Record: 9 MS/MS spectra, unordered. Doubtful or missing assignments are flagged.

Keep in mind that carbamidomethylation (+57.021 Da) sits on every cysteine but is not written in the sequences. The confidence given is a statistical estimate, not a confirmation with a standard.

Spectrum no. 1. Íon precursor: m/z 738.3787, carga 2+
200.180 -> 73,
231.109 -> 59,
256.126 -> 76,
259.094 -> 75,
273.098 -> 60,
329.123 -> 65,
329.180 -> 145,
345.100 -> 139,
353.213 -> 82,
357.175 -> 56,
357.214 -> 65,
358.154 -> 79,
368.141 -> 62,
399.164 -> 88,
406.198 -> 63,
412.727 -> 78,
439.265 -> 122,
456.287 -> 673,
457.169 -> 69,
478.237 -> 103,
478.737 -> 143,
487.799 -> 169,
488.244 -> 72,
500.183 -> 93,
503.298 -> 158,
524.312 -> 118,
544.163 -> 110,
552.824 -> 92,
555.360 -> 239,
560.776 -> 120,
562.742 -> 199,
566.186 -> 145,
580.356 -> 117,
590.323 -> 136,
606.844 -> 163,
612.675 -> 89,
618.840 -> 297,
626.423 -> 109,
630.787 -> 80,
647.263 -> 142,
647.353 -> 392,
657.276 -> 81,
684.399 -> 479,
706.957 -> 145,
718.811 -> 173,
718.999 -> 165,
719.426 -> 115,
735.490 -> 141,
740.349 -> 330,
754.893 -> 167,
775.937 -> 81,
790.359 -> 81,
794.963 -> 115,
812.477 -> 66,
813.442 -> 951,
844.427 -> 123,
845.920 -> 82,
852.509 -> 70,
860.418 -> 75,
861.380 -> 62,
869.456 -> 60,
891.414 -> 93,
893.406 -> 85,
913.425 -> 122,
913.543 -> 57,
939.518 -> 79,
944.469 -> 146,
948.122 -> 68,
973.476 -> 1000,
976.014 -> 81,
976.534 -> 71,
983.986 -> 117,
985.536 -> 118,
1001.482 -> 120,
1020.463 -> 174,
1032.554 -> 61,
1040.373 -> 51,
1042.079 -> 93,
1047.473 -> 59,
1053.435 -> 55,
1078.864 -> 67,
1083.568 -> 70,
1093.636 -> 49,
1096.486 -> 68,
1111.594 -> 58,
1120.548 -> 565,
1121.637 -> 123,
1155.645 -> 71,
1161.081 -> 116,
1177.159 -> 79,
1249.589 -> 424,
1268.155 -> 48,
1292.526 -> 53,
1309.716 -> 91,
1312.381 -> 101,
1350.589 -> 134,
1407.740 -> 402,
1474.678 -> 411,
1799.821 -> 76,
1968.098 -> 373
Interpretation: LIEFCEEVPALR
Estimated confidence: very strong, 99%
Backbone bonds with an ion: 7 of 11 | Precursor neutral mass: 1474.743 Da | Stretches of unproven order: P9-R12
Ions assigned: y(8) (973.476), y(7) (813.442), y(4) (456.287), y(9) (1120.548), y(6) (684.399), y(10) (1249.589), y(5) (555.360), b(8) (1020.463), y(8)-NH3++ (478.737), y(4)-NH3 (439.265), y(9)++ (560.776), y(8)-H2O++ (478.237)

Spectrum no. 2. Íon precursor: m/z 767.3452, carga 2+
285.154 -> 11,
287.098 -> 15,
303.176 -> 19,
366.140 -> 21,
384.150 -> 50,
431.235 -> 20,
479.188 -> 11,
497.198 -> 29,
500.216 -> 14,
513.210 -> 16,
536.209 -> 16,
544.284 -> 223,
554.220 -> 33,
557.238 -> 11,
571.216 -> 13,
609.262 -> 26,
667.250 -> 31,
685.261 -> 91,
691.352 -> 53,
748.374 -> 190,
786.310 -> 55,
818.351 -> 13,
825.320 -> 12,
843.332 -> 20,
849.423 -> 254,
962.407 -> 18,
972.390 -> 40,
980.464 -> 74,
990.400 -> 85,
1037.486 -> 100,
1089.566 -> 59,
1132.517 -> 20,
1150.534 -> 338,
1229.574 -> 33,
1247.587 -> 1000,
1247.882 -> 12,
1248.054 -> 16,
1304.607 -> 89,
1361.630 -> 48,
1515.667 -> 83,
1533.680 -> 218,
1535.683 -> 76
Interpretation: GGPDDRGMGGSRESR
Estimated confidence: weak, 60%
Next best: another sequence or form [weak, 40%]
Precursor neutral mass: 1532.676 Da
Ions assigned: p (1533.680), y(7) (748.374), b(8) (786.310), y(6) (691.352), b(9) (843.332), b(9)-H2O (825.320)

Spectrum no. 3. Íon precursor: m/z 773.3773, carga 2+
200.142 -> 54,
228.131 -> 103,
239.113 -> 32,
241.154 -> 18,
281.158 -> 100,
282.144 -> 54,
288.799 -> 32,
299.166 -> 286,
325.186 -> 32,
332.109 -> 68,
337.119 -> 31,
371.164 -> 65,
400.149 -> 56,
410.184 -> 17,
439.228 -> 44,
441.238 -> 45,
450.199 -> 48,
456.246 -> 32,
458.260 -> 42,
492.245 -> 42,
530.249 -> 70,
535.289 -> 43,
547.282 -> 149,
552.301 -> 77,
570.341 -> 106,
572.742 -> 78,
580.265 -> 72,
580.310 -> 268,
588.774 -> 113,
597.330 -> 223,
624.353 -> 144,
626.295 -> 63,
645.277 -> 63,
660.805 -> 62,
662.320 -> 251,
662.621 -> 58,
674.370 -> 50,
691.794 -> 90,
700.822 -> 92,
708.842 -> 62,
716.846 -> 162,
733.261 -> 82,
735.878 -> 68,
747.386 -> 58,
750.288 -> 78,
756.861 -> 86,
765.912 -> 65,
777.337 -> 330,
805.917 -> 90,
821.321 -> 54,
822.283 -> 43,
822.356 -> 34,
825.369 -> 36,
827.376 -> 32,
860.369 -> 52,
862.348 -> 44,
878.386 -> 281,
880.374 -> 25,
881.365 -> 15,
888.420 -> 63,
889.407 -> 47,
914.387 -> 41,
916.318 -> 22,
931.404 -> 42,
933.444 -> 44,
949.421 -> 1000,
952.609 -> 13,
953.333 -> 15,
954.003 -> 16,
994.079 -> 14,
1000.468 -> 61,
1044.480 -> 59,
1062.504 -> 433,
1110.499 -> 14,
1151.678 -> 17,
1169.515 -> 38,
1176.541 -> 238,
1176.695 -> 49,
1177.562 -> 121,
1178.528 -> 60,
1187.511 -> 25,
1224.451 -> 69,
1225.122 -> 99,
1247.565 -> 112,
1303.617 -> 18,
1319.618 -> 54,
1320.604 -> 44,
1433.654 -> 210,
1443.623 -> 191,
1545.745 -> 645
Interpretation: INAANIATDDERDK
Estimated confidence: very strong, 99%
Backbone bonds with an ion: 10 of 13 | Precursor neutral mass: 1544.740 Da | Stretches of unproven order: E11-K14
Ions assigned: y(8) (949.421), p (1545.745), y(9) (1062.504), y(6) (777.337), b(3) (299.166), y(7) (878.386), b(6)-NH3 (580.310), y(5) (662.320), y(10) (1176.541), b(6) (597.330), y(13)++ (716.846), y(4) (547.282), y(10)++ (588.774), y(11) (1247.565), b(2) (228.131), b(3)-H2O (281.158), y(10)-NH3++ (580.265), y(4)-NH3 (530.249), TDD internal (332.109), NAAN internal (371.164), y(5)-NH3 (645.277), y(9)-H2O (1044.480), a(2) (200.142), b(3)-NH3 (282.144), y(7)-H2O (860.369), y(8)-H2O (931.404), b(11)-H2O (1110.499)

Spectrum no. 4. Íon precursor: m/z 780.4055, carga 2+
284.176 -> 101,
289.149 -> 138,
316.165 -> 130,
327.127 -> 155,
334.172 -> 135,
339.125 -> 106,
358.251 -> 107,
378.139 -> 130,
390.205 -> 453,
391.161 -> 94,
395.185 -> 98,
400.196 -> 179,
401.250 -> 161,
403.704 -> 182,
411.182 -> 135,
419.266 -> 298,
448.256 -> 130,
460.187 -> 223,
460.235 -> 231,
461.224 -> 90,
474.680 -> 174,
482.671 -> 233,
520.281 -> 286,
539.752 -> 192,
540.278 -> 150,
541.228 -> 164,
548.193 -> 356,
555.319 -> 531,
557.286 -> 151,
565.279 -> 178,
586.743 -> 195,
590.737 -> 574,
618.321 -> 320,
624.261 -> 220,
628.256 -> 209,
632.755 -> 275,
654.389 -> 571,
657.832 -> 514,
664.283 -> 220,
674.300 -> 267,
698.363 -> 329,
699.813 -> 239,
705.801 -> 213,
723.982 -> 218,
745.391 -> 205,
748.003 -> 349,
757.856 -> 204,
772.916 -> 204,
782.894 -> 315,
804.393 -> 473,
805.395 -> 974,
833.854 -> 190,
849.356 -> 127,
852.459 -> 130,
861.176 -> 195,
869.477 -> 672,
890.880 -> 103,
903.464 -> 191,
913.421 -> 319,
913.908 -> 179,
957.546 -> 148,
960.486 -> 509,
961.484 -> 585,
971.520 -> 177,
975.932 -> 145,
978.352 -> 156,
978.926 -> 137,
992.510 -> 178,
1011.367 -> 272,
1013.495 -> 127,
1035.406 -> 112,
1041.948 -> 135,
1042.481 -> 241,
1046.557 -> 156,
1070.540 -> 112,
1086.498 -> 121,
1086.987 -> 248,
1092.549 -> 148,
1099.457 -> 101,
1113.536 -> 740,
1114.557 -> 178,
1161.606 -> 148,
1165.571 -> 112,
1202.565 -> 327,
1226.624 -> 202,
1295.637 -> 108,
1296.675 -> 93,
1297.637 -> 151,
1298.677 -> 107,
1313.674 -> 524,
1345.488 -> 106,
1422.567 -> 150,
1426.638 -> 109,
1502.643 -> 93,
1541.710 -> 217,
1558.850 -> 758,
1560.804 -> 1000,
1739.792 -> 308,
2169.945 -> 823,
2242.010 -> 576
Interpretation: FVSIEDNTVLGTHK
Estimated confidence: very strong, 99%
Backbone bonds with an ion: 7 of 13 | Precursor neutral mass: 1558.796 Da | Stretches of unproven order: F1-V2, E5-D6, N7-T8, L10-T12, H13-K14
Ions assigned: y(10) (1113.536), y(8) (869.477), y(6) (654.389), y(5) (555.319), y(12) (1313.674), y(13)-NH3++ (698.363), y(11) (1226.624), y(10)++ (557.286), b(3) (334.172), y(8)-NH3 (852.459), b(3)-H2O (316.165), y(12)-H2O (1295.637), y(2) (284.176)

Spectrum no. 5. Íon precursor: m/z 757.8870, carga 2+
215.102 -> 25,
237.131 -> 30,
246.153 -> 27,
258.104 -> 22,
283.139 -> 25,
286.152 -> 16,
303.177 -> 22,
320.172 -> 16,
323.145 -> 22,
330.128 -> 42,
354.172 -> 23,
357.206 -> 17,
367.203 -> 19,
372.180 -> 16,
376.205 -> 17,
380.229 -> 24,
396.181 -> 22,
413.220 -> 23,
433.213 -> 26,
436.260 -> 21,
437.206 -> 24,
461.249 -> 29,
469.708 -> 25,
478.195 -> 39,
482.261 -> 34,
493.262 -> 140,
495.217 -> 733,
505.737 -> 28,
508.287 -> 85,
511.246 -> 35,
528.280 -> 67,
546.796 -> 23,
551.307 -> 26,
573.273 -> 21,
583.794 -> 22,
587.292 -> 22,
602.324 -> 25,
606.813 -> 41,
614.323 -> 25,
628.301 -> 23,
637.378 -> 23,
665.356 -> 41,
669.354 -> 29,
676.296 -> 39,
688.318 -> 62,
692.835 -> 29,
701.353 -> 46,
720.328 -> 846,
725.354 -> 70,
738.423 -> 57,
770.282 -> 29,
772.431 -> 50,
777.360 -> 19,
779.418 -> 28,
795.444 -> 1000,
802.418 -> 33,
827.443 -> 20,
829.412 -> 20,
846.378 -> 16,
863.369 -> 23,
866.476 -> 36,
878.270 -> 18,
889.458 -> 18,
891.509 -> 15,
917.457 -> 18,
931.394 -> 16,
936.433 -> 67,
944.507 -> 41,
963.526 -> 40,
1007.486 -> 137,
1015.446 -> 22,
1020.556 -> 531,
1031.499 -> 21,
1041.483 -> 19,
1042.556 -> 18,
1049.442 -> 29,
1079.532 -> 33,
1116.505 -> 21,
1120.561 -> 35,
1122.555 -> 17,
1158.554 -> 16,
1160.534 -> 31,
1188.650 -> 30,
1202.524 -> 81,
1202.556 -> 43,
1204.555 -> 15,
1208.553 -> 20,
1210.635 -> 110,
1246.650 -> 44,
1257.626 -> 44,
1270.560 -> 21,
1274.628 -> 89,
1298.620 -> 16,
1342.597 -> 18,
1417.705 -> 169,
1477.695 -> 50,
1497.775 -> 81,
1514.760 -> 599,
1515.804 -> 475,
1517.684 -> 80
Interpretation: VASHLATFPTEADR
Estimated confidence: strong, 90%
Backbone bonds with an ion: 5 of 13 | Precursor neutral mass: 1513.759 Da | Stretches of unproven order: V1-S3, T7-F8, P9-R14
Ions assigned: p (1514.760), y(9) (1007.486), b(5) (508.287), y(8) (936.433), y(6) (688.318), y(11) (1257.626), y(10) (1120.561), y(5)-H2O (573.273), b(8) (827.443)

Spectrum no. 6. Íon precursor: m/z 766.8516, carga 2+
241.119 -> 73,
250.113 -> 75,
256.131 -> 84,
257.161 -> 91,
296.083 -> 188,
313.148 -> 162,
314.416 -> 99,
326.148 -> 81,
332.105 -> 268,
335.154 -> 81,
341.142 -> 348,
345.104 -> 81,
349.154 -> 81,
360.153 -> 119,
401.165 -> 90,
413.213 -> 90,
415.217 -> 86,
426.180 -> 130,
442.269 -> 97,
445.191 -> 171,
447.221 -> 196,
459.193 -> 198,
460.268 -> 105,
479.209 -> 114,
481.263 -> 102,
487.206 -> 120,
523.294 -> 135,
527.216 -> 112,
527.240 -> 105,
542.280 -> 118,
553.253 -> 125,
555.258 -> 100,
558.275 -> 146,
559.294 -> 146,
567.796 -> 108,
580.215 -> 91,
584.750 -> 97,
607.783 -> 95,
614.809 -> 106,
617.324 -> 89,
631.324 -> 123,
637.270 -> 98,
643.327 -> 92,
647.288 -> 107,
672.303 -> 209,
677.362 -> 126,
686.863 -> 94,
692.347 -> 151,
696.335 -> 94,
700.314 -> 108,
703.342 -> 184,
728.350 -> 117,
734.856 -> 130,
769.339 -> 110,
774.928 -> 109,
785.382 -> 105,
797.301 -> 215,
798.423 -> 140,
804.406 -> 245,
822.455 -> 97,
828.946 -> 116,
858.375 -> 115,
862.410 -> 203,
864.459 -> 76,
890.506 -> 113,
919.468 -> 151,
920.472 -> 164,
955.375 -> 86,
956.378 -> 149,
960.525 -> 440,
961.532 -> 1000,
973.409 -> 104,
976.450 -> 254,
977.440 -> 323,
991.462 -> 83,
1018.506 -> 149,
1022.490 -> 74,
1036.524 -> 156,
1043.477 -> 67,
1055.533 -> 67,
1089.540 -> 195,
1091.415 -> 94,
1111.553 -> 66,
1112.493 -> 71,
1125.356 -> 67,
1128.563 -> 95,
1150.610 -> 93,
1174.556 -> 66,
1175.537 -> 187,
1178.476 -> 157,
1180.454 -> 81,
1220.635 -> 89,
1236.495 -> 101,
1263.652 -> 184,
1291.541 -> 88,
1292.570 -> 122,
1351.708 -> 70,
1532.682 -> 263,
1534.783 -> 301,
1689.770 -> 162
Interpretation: LQISFFCSSQCR
Estimated confidence: strong, 90%
Backbone bonds with an ion: 6 of 11 | Precursor neutral mass: 1531.689 Da | Stretches of unproven order: L1-Q2, S8-Q10, C11-R12
Ions assigned: y(6) (797.301), y(9) (1178.476), y(5) (637.270), b(4) (442.269), y(10) (1291.541), y(2) (335.154)

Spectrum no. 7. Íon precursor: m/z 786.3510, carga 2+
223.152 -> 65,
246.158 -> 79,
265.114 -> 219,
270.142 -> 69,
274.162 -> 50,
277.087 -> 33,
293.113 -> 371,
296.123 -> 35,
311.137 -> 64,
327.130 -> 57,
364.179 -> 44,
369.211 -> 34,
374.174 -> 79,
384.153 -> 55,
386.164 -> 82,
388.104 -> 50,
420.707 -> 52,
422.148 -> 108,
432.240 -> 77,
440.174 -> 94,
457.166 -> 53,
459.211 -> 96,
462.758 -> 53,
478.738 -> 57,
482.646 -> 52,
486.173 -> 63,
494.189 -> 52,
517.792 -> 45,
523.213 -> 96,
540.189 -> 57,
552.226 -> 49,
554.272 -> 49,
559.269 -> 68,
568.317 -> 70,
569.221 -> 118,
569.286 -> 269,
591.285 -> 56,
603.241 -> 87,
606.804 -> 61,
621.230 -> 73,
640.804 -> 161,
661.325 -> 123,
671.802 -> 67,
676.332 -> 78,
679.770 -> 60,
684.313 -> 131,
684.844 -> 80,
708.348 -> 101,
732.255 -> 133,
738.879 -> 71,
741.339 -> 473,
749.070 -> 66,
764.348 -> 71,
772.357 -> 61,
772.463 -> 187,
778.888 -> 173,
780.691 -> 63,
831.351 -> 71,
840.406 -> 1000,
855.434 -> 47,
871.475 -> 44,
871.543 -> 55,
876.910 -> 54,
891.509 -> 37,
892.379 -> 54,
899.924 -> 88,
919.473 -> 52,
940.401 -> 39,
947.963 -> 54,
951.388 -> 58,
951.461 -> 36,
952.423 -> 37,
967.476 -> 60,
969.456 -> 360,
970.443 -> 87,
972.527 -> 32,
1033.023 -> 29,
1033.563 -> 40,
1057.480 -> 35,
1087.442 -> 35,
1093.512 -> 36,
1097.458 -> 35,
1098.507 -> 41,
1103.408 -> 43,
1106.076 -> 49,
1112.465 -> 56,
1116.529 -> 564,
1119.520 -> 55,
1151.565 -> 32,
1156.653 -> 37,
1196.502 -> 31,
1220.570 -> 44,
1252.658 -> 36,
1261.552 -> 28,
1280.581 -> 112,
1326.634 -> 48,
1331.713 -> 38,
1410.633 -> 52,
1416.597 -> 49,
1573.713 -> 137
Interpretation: YEYFEVGDHWAR
Estimated confidence: very strong, 99%
Backbone bonds with an ion: 9 of 11 | Precursor neutral mass: 1570.687 Da | Stretches of unproven order: Y1-E2, A11-R12
Ions assigned: y(7) (840.406), y(9) (1116.529), y(6) (741.339), b(2) (293.113), y(8) (969.456), y(4) (569.286), a(2) (265.114), y(5) (684.313), EYFE internal (569.221), b(4) (603.241), y(2) (246.158), y(3) (432.240), b(6) (831.351), YF internal (311.137), y(7)++ (420.707), y(9)-H2O (1098.507), y(8)-NH3 (952.423), y(8)-H2O (951.461), y(10)-H2O (1261.552)

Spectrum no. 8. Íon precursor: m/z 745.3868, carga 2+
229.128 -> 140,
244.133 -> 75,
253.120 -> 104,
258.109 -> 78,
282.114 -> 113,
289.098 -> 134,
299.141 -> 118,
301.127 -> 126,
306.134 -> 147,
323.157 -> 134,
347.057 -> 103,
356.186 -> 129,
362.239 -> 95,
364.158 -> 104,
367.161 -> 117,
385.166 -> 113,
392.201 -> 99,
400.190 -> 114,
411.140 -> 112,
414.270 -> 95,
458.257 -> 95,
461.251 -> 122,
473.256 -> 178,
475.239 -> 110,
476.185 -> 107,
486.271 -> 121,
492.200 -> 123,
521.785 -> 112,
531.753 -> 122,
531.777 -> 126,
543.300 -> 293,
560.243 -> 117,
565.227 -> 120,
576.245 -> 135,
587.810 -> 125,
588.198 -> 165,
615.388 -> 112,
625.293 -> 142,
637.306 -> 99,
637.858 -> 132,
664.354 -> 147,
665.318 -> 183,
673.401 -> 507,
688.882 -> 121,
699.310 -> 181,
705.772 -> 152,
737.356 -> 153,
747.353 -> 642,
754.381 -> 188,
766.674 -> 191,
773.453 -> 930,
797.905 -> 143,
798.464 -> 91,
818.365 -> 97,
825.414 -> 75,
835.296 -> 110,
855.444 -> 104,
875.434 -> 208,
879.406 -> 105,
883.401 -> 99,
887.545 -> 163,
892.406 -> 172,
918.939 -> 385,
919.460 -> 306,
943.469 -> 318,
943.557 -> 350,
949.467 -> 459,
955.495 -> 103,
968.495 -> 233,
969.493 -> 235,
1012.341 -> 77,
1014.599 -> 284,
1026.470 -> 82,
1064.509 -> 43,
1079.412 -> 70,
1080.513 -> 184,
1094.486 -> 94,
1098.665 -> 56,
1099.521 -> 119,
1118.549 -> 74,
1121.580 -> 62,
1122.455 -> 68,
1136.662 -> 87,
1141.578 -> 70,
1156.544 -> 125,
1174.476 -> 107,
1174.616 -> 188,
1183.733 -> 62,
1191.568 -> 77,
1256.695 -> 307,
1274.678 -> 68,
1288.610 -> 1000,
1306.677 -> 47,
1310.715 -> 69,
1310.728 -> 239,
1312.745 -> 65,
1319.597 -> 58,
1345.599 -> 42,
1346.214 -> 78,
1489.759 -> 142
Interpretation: DTVCAGLTGAINVAK
Estimated confidence: strong, 90%
Backbone bonds with an ion: 6 of 14 | Precursor neutral mass: 1488.759 Da | Stretches of unproven order: D1-V3, G6-L7, A10-K15
Ions assigned: y(8) (773.453), y(10) (943.557), y(11) (1014.599), y(12) (1174.616), b(7)-H2O (699.310), p (1489.759), b(12)-NH3 (1156.544), y(12)++ (587.810), y(6) (615.388), b(4) (476.185), b(8) (818.365)

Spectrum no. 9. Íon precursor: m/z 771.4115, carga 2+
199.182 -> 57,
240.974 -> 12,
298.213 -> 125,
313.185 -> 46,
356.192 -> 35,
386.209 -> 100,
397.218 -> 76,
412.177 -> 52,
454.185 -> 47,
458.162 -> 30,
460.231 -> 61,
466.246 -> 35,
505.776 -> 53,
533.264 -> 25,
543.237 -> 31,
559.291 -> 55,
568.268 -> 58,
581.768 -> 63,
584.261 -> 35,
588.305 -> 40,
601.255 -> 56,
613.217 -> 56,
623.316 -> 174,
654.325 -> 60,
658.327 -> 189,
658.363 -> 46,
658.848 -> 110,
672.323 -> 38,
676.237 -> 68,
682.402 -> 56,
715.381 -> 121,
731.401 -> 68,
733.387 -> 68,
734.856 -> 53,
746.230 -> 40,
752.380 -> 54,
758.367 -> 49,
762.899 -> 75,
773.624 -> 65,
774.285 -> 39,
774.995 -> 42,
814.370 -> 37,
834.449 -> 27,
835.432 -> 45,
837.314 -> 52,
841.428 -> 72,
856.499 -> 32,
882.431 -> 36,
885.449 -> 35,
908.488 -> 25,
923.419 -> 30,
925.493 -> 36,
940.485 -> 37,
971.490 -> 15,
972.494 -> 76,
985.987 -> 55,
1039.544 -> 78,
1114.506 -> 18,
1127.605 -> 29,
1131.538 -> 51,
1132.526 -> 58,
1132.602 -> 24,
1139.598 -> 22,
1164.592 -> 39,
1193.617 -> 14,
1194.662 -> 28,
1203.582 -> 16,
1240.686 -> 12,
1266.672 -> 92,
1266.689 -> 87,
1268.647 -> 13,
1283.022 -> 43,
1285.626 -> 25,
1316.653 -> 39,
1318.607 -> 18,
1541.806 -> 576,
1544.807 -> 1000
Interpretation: LLAICHTVMVQEK
Estimated confidence: very strong, 99%
Backbone bonds with an ion: 9 of 12 | Precursor neutral mass: 1540.808 Da | Stretches of unproven order: V10-Q11, E12-K13
Ions assigned: y(11)++ (658.327), b(3) (298.213), y(6)-H2O (715.381), y(3)-H2O (386.209), b(11) (1266.672), b(9) (1039.544), p-NH3++ (762.899), y(6) (733.387), a(2) (199.182), y(9) (1131.538), y(7) (834.449), b(8) (908.488), y(9)-NH3 (1114.506), y(8) (971.490)

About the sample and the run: The specimen is from Mus musculus. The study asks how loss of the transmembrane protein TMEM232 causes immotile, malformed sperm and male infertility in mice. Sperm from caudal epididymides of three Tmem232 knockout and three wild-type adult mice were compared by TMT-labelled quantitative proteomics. The peptides result from digestion with trypsin. Measurements were performed with timsTOF Pro as the instrument. The software merged each recognised isotope cluster into one peak at charge 1.